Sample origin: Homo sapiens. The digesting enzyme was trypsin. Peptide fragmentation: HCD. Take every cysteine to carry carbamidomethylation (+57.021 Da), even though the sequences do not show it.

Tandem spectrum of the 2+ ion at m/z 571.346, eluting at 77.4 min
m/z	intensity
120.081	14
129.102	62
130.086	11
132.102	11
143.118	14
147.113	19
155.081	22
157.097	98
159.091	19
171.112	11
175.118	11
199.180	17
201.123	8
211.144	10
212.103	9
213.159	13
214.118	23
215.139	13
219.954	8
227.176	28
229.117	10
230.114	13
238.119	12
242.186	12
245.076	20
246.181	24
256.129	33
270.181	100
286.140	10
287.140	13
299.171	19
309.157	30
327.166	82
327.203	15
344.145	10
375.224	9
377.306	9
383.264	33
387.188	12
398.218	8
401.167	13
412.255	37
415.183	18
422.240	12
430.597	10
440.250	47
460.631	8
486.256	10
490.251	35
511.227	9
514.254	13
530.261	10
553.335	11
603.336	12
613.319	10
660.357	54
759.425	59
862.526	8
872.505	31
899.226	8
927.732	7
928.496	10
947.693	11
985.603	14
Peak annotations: y1 = 147.113; y2 = 246.181; y3 = 375.224; y4 = 490.251; y5 = 603.336; y6 = 660.357; y7 = 759.425; y8 = 872.505; y9 = 985.603; b1 = 157.097; b2 = 270.181; b3 = 383.264; y1-NH3 = 130.086; a1 = 129.102; a2 = 242.186; int(GI-CO) = 143.118; int(GI) = 171.112; int(LL-CO) = 199.180; int(ID-CO) = 201.123; int(LV) = 213.159; int(LL) = 227.176; int(ID) = 229.117; int(DE) = 245.076; int(GID) = 286.140; int(DEV) = 344.145; int(GIDE) = 415.183
Shortlist:
1. (+43.01)-LLLVGIDEVK (99%)
Mods: carbamylation on the N-terminus
Calculated mass: 1140.6754 Da
Explained intensity: 54%
From protein: AP-4 complex subunit beta-1 (AP4B1, Q9Y6B7)
Stretches of unproven order: none